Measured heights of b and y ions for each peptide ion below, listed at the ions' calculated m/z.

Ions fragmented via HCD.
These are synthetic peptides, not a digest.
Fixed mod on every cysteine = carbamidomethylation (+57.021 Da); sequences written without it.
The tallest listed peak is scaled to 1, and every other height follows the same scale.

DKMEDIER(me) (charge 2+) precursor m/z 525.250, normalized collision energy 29
(189.135, 0.070) y1
(244.129, 0.200) b2
(318.177, 0.030) y2
(375.170, 0.120) b3
(431.261, 0.140) y3
(467.737, 0.250) y7^2
(504.212, 0.040) b4
(546.288, 0.180) y4
(619.239, 0.040) b5
(675.331, 0.520) y5
(806.371, 1.000) y6
(861.366, 0.010) b7

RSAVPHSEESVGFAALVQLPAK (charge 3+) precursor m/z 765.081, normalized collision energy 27
(147.113, 0.250) y1
(315.203, 0.500) y3
(324.682, 0.125) b6^2
(414.246, 0.375) b4
(428.287, 0.125) y4
(432.720, 0.125) b8^2
(497.241, 0.438) b9^2
(540.757, 0.500) b10^2
(556.345, 0.188) y5
(590.291, 0.250) b11^2
(618.802, 1.000) b12^2
(648.358, 0.125) b6
(655.414, 0.188) y6
(692.336, 0.375) b13^2
(727.855, 0.500) b14^2
(763.373, 0.562) b15^2
(768.498, 0.250) y7
(819.915, 0.250) b16^2
(839.535, 0.375) y8
(869.450, 0.125) b17^2
(910.572, 0.375) y9
(933.479, 0.188) b18^2
(940.499, 0.188) y18^2
(990.033, 0.125) y19^2
(1057.641, 0.188) y10
(1080.507, 0.125) b10
(1114.662, 0.625) y11
(1213.730, 0.125) y12
(1236.597, 0.188) b12

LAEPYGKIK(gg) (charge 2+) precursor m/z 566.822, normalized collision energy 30
(185.128, 0.640) b2
(261.156, 0.120) y1
(314.171, 0.190) b3
(361.713, 0.060) y5^2
(374.240, 0.080) y2
(410.240, 0.680) y6^2
(474.761, 0.010) y7^2
(502.335, 0.070) y3
(559.356, 0.280) y4
(722.420, 0.200) y5
(759.404, 0.010) b7
(819.472, 1.000) y6
(872.488, 0.020) b8
(948.515, 0.070) y7
(1019.552, 0.070) y8

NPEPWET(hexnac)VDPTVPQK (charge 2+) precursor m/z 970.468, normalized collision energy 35
(147.113, 0.010) y1
(212.103, 0.330) b2
(275.171, 0.040) y2
(341.146, 0.220) b3
(372.224, 1.000) y3
(471.293, 0.060) y4
(669.393, 0.490) y6
(753.320, 0.020) b6
(784.420, 0.100) y7
(883.488, 0.050) y8

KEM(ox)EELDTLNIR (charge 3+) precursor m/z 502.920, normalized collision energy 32
(175.119, 0.220) y1
(258.145, 0.060) b2
(258.169, 0.020) y4^2
(267.615, 0.020) b4^2
(288.203, 0.160) y2
(308.692, 0.040) y5^2
(332.136, 0.060) b5^2
(402.246, 1.000) y3
(405.180, 0.100) b3
(496.716, 0.020) b8^2
(515.330, 0.590) y4
(534.223, 0.220) b4
(616.378, 0.660) y5
(663.265, 0.620) b5
(731.405, 0.560) y6
(776.349, 0.160) b6
(844.489, 0.080) y7
(891.376, 0.180) b7
(992.424, 0.060) b8

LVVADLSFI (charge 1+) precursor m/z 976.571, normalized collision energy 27
(213.160, 0.550) b2
(279.170, 0.150) y2
(312.228, 0.480) b3
(366.202, 0.080) y3
(383.265, 0.190) b4
(479.286, 0.050) y4
(498.292, 1.000) b5
(594.313, 0.040) y5
(611.376, 0.550) b6
(665.350, 0.060) y6
(698.408, 0.370) b7
(764.419, 0.080) y7
(845.477, 0.120) b8

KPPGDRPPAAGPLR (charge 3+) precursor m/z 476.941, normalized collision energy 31
(175.119, 0.020) y1
(226.155, 0.030) b2
(467.783, 0.060) y9^2
(553.807, 0.060) y11^2
(602.333, 1.000) y12^2
(650.860, 0.350) y13^2
(651.357, 0.210) b6
(778.457, 0.040) y8

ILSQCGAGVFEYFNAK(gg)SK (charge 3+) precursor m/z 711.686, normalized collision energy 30
(147.113, 0.140) y1
(227.175, 0.480) b2
(234.145, 0.230) y2
(314.207, 0.050) b3
(442.266, 0.040) b4
(476.283, 0.370) y3
(486.251, 0.100) y7^2
(547.320, 0.420) y4
(624.306, 0.100) y9^2
(659.318, 0.060) b6
(661.363, 0.940) y5
(702.351, 0.130) y11^2
(787.377, 0.340) b8
(808.431, 1.000) y6
(846.396, 0.150) y14^2
(886.445, 0.420) b9
(910.425, 0.070) y15^2
(950.457, 0.060) b16^2
(953.941, 0.150) y16^2
(971.495, 0.910) y7
(1033.514, 0.080) b10
(1100.537, 0.480) y8
(1162.556, 0.210) b11
(1247.605, 0.480) y9
(1403.695, 0.120) y11

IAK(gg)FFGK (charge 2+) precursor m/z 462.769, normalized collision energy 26
(147.113, 0.060) y1
(185.128, 0.270) b2
(204.134, 0.190) y2
(351.203, 0.160) y3
(370.708, 0.070) y5^2
(406.227, 0.150) y6^2
(427.266, 0.150) b3
(498.271, 0.300) y4
(574.335, 0.040) b4
(721.403, 0.070) b5
(740.409, 0.780) y5
(778.425, 0.020) b6
(811.446, 1.000) y6

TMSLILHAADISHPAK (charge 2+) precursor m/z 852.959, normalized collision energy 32
(147.113, 0.140) y1
(218.150, 0.110) y2
(233.095, 0.180) b2
(315.203, 1.000) y3
(320.127, 0.340) b3
(433.212, 0.270) b4
(452.262, 0.130) y4
(523.773, 0.200) y10^2
(539.294, 0.140) y5
(546.296, 0.190) b5
(580.315, 0.110) y11^2
(636.857, 0.060) y12^2
(652.378, 0.200) y6
(659.380, 0.040) b6
(693.399, 0.050) y13^2
(695.861, 0.050) b13^2
(736.915, 0.150) y14^2
(744.387, 0.020) b14^2
(767.405, 0.100) y7
(779.906, 0.070) b15^2
(796.439, 0.160) b7
(802.435, 0.020) y15^2
(838.442, 0.240) y8
(867.476, 0.160) b8
(909.479, 0.490) y9
(938.513, 0.100) b9
(1046.538, 0.710) y10
(1053.540, 0.230) b10
(1159.622, 0.520) y11
(1166.624, 0.130) b11
(1253.656, 0.160) b12
(1272.706, 0.160) y12
(1385.790, 0.030) y13
(1390.715, 0.130) b13
(1472.822, 0.050) y14

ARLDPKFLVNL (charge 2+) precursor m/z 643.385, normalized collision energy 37
(132.102, 0.020) y1
(228.146, 0.020) b2
(246.145, 0.100) y2
(341.206, 0.040) b6^2
(414.740, 0.130) b7^2
(456.257, 1.000) b4
(471.282, 0.140) b8^2
(520.816, 0.030) b9^2
(553.309, 0.050) b5
(577.838, 0.010) b10^2
(681.404, 0.190) b6
(828.473, 0.080) b7
(830.513, 0.020) y7
(941.557, 0.090) b8
(1040.625, 0.050) b9

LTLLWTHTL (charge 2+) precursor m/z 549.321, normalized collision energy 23
(132.102, 0.200) y1
(215.139, 0.640) b2
(233.150, 0.090) y2
(328.223, 0.160) b3
(370.208, 0.220) y3
(441.307, 0.210) b4
(442.255, 0.310) y7^2
(471.256, 0.330) y4
(483.774, 0.080) b8^2
(657.336, 0.830) y5
(770.420, 0.660) y6
(865.493, 0.090) b7
(883.504, 1.000) y7
(984.551, 0.250) y8

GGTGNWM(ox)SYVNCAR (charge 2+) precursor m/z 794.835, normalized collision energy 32
(175.119, 0.170) y1
(216.098, 0.040) b3
(246.156, 0.080) y2
(273.119, 0.060) b4
(387.162, 0.040) b5
(406.187, 0.150) y3
(520.230, 0.470) y4
(573.242, 0.060) b6
(601.758, 0.030) y9^2
(619.298, 0.400) y5
(720.277, 0.030) b7
(782.361, 0.340) y6
(869.393, 1.000) y7
(1016.429, 0.390) y8
(1202.508, 0.140) y9
(1316.551, 0.030) y10
(1373.573, 0.020) y11

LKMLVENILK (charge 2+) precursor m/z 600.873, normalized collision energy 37
(147.113, 0.330) y1
(242.186, 0.620) b2
(260.197, 0.370) y2
(358.221, 0.020) y6^2
(373.227, 0.410) b3
(373.281, 0.160) y3
(486.311, 0.060) b4
(487.324, 0.360) y4
(544.331, 0.160) y9^2
(585.379, 0.030) b5
(616.366, 0.340) y5
(714.422, 0.030) b6
(715.435, 0.460) y6
(828.519, 0.610) y7
(941.549, 0.090) b8
(959.559, 1.000) y8
(1087.654, 0.040) y9